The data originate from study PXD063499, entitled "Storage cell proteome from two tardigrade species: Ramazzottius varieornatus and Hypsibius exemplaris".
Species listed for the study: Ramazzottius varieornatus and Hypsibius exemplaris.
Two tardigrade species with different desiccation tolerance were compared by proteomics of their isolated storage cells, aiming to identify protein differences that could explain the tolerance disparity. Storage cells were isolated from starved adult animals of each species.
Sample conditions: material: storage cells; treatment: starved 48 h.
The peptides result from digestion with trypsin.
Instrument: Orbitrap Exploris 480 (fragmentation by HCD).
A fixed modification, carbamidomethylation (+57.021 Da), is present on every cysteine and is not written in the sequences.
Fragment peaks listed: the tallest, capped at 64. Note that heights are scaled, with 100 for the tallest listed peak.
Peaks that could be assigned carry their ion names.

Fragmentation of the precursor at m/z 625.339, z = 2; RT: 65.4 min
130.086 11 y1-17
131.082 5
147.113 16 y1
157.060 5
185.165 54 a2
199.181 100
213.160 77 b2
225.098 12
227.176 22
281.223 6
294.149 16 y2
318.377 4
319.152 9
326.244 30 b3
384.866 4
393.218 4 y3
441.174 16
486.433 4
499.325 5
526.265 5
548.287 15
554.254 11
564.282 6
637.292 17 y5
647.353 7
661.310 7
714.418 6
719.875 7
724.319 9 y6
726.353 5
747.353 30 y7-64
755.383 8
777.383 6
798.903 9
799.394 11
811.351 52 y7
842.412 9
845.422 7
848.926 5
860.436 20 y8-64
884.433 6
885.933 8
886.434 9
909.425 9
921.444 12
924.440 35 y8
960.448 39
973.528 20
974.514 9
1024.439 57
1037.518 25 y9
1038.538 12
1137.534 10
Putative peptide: VLLISSDEVM(ox)K, probability 0.99
Modifications: oxidation on M10; Explained intensity: 44%; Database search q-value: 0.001; Protein: Signal recognition particle subunit SRP68 (RvY_19242-1, A0A1D1W8S7); Location: 307-317